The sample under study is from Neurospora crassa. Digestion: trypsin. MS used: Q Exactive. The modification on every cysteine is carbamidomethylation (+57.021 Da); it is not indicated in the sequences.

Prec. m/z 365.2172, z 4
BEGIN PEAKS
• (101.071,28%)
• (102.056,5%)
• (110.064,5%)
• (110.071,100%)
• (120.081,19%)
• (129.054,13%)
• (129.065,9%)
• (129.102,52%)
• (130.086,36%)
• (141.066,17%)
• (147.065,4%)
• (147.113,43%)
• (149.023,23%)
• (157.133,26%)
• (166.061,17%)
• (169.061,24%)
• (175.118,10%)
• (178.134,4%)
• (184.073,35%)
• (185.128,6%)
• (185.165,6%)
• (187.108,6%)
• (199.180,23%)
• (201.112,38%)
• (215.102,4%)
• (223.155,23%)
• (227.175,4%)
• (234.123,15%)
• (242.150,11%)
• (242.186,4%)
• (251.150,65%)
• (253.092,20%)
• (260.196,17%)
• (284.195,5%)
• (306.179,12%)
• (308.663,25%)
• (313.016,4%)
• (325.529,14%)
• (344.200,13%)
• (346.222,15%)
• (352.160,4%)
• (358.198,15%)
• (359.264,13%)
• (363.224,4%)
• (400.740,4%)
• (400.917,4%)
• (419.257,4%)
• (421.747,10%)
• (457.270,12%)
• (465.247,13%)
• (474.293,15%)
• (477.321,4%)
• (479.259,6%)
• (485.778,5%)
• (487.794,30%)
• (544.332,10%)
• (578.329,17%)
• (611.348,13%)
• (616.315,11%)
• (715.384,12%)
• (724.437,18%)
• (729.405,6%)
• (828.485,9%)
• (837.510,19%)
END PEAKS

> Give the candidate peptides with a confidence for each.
{"EGALLHLLHDVIK": "99%"}

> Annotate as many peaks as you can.
a1 at 102.056, H immonium at 110.071, y1-H2O at 129.102, y1-NH3 at 130.086, y1 at 147.113, b2-H2O at 169.061, y6^3+ at 242.150, y2-H2O at 242.186, y2 at 260.196, y5^2+ at 306.179, y8^3+ at 325.529, int HDV at 352.160, y3 at 359.264, y9^3+ at 363.224, y10^3+ at 400.917, y7^2+ at 419.257, y4-NH3 at 457.270, int LHDV at 465.247, y4 at 474.293, int LLHD at 479.259, y8^2+ at 487.794, y9^2+ at 544.332, y5 at 611.348, y6 at 724.437, y7 at 837.510

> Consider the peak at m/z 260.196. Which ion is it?
m/z 260.196 is due to y2, that is, the last 2 residues (IK), charge 1+.

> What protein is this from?
ATP-dependent RNA helicase dbp-10 (dbp-10, Q7S9J4), residues 327 to 339.